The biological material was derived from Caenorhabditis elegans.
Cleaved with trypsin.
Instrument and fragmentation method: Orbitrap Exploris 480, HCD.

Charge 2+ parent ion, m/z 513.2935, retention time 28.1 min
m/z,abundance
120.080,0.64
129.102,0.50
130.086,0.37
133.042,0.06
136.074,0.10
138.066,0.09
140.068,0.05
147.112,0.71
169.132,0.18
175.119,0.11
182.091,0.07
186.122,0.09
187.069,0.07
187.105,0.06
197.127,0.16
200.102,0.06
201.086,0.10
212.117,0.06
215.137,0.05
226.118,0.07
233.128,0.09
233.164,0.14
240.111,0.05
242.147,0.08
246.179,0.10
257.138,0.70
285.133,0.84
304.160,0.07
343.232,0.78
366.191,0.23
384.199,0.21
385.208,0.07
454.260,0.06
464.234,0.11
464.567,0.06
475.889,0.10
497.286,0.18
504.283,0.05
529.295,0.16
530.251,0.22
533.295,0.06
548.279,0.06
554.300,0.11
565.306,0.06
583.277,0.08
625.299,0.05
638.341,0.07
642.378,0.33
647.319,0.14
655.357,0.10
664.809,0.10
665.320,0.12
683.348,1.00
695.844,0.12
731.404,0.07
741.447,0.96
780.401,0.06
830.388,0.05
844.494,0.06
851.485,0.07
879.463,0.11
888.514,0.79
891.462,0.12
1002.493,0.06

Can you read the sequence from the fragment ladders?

The precursor at m/z 513.2935 with charge 2+ has a neutral mass of 1024.572 Da.

Reading from the C-terminal end, the y series starts at water plus a proton (19.018):
y1 147.112: +128.094 = K
y2 246.179: +99.067 = V
y3 343.232: +97.053 = P
y? 529.295: +186.063 = a gap that fits W, or A + D, or E + G (order open)
y? 642.378: +113.083 = L/I
y? 741.447: +99.069 = V
y? 888.514: +147.067 = F
Remaining mass between the last y ion and MH+: 137.07 = H

Beginning at a proton (1.007), read the b ions from the N-terminus:
b2 285.133: +284.126 = a gap that fits F + H (order open)
b3 384.199: +99.066 = V
b4 497.286: +113.087 = L/I
b5 554.300: +57.014 = G
b6 683.348: +129.048 = E
b7 780.401: +97.053 = P
b8 879.463: +99.062 = V
What remains between the final b ion and the whole peptide (MH+, less water)? 128.11 = K

The matched peptide is HFVLGEPVK, calculated mass 1024.571 Da. These steps cannot tell L from I.

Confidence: confident
Ion assignments: 147.112 = y1 | 246.179 = y2 | 343.232 = y3 | 529.295 = y5 | 642.378 = y6 | 741.447 = y7 | 888.514 = y8 | 285.133 = b2 | 384.199 = b3 | 497.286 = b4 | 554.300 = b5 | 683.348 = b6 | 780.401 = b7 | 879.463 = b8 | 129.102 = y1-H2O | 130.086 = y1-NH3 | 454.260 = y4-H2O | 366.191 = b3-H2O | 257.138 = a2 | 504.283 = precursor-H2O^2 | 169.132 = int PV-CO | 187.069 = int GE | 197.127 = int PV | 120.080 = immonium F